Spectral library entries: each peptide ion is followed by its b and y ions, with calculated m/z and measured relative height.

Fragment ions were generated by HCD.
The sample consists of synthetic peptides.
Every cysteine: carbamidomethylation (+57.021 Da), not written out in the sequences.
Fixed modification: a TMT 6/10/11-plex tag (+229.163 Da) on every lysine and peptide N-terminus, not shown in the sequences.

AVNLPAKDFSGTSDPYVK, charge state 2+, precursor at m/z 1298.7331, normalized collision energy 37
301.207: 14 <b1+>
376.276: 32 <y1+>
400.276: 12 <b2+>
475.344: 14 <y2+>
514.319: 43 <b3+>
627.403: 25 <b4+>
638.407: 4 <y3+>
707.927: 1 <b9++>
724.456: 1 <b5+>
735.460: 100 <y4+>
751.443: 1 <b10++>
779.953: 1 <b11++>
795.493: 3 <b6+>
830.477: 1 <b12++>
850.487: 3 <y5+>
873.993: 1 <b13++>
901.490: 1 <y12++>
931.507: 19 <b14++>
937.519: 2 <y6+>
980.033: 1 <b15++>
985.535: 10 <y14++>
1038.567: 2 <y7+>
1042.077: 3 <y15++>
1061.565: 3 <b16++>
1095.588: 3 <y8+>
1099.099: 2 <y16++>
1111.099: 2 <b17++>
1148.633: 1 <y17++>
1152.750: 5 <b7+>
1182.620: 3 <y9+>
1267.777: 14 <b8+>
1329.689: 5 <y10+>
1414.846: 2 <b9+>
1444.716: 2 <y11+>
1501.878: 1 <b10+>
1862.006: 8 <b14+>
1970.063: 1 <y14+>

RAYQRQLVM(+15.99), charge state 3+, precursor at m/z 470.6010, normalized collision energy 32
166.053: 100 <y1+>
193.639: 10 <b1++>
229.158: 5 <b2++>
265.122: 10 <y2+>
310.690: 2 <b3++>
374.719: 5 <b4++>
452.769: 50 <b5++>
516.799: 14 <b6++>
573.341: 45 <b7++>
622.875: 52 <b8++>
662.365: 5 <y5+>

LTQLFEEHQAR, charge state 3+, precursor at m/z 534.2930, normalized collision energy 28
175.119: 10 <y1+>
246.156: 15 <y2+>
256.140: 24 <y4++>
320.662: 15 <y5++>
374.215: 27 <y3+>
385.183: 9 <y6++>
444.302: 9 <b2+>
458.717: 33 <y7++>
511.274: 47 <y4+>
515.259: 10 <y8++>
572.361: 97 <b3+>
614.332: 10 <b8++>
640.316: 45 <y5+>
678.361: 16 <b9++>
685.445: 100 <b4+>
713.880: 6 <b10++>
769.359: 75 <y6+>
832.513: 24 <b5+>
916.427: 42 <y7+>
961.556: 13 <b6+>
1029.511: 5 <y8+>
1090.598: 13 <b7+>